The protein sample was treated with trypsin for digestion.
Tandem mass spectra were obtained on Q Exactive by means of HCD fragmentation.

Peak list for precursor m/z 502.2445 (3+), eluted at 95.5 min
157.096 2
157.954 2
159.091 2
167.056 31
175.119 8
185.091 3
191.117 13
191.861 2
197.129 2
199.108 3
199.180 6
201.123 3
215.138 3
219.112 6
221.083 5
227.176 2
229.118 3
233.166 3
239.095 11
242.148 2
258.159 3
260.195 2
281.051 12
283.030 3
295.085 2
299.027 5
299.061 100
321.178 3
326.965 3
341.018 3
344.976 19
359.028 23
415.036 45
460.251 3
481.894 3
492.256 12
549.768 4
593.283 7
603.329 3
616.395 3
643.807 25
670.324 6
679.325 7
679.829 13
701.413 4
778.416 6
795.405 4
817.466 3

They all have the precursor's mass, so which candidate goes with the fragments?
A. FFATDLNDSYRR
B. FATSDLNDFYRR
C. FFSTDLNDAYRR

B - FATSDLNDFYRR. How many b and y ions does each candidate match? 2 for A, 8 for B and 2 for C.

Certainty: 0.99
Fragment ions: y1 (175.119); a2 (191.117); b2 (219.112); y4(2+) (321.178); y7(2+) (492.256); y8(2+) (549.768); y9(2+) (593.283); y10(2+) (643.807); y11-H2O(2+) (670.324); y11(2+) (679.325)